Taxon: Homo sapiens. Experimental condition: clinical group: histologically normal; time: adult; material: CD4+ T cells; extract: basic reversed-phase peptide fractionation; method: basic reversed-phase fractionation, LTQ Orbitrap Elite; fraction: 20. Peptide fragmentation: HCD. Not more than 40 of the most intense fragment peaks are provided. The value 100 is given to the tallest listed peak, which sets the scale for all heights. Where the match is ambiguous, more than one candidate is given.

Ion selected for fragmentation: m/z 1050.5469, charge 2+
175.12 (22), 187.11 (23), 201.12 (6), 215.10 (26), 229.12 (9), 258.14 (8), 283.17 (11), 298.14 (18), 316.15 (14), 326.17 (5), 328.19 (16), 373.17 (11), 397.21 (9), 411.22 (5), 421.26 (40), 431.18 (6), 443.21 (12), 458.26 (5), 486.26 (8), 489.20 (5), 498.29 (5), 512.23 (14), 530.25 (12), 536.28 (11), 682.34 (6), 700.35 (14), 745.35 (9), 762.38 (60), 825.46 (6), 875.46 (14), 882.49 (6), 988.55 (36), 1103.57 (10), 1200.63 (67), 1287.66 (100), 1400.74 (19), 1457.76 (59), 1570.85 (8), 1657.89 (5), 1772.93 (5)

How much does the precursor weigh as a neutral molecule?
From (m/z − 1.00728) × 2 we get 2099.079 Da.

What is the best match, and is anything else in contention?
#1 DVLDSLGISPDLLPEDFVR (near certain)

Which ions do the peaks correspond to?
- y1, 175.12
- a2, 187.11
- SL internal, 201.12
- b2, 215.10
- LD internal, 229.12
- SLG internal, 258.14
- LDS-H2O internal, 298.14
- LDS internal, 316.15
- PDL internal, 326.17
- b3, 328.19
- DSLG internal, 373.17
- y3, 421.26
- b4, 443.21
- PEDF internal, 489.20
- b5-H2O, 512.23
- b5, 530.25
- y4, 536.28
- b7-H2O, 682.34
- b7, 700.35
- y6-NH3, 745.35
- y6, 762.38
- y7, 875.46
- y8, 988.55
- y9, 1103.57
- y10, 1200.63
- y11, 1287.66
- y12, 1400.74
- y13, 1457.76
- y14, 1570.85

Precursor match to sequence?
With a calculated m/z of 1050.5466, the error comes to +0.3 ppm.

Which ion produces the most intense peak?
The ion observed at m/z 1287.66 is y11. It represents the last 11 residues (SPDLLPEDFVR), charge 1+.

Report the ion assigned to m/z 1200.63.
The annotation at m/z 1200.63 is y10, which stands for the last 10 residues (PDLLPEDFVR), charge 1+.